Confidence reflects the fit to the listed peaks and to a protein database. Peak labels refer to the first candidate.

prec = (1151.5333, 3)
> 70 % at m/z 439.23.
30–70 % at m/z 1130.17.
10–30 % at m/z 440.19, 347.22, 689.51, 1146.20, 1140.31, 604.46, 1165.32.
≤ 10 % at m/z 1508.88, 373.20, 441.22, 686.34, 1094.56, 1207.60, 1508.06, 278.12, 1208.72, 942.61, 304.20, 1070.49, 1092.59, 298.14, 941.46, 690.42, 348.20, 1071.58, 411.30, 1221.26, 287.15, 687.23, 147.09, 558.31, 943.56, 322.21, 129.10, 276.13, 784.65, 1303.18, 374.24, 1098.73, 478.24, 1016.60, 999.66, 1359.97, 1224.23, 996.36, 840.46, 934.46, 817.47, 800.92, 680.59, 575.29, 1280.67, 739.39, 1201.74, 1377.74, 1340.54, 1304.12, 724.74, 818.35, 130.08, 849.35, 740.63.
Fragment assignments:
y11: 1207.60
y13 +GL: 1377.74
y13++: 689.51
y22++: 1224.23
y26++: 1508.88
b7++: 439.23
b5-H2O: 575.29
b9-NH3: 1092.59
Best candidate: THVVRFHECVEETELYCGLCGESIGERNSR
Probability correct: 90%
Modified residues: none
Chemical formula: C144H226N44O49S3
Theoretical neutral mass: 3451.5707 Da
Matched intensity: 31%
Bond coverage: 5 of 29
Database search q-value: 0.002
Protein match: 43 kDa receptor-associated protein of the synapse (Rapsn, P12672)
Taxon: Mus musculus
Precursor neutral mass: 3451.578 Da
Stretches of unproven order: T1-V4, R5-H7, C9-C17, G18-L19, C20-R30

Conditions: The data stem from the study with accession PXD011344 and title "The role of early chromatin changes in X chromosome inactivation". The sample was taken from Mus musculus. Experimental condition: strain: TX1072 female embryonic stem cell line or derived clone; material: embryonic stem cell nuclear extract; extract: anti-FLAG immunoprecipitation, on-bead digest. Proteins were cut into peptides with trypsin. Spectra were recorded on Orbitrap Fusion using HCD fragmentation. Fragment m/z values are accurate only to about 0.5.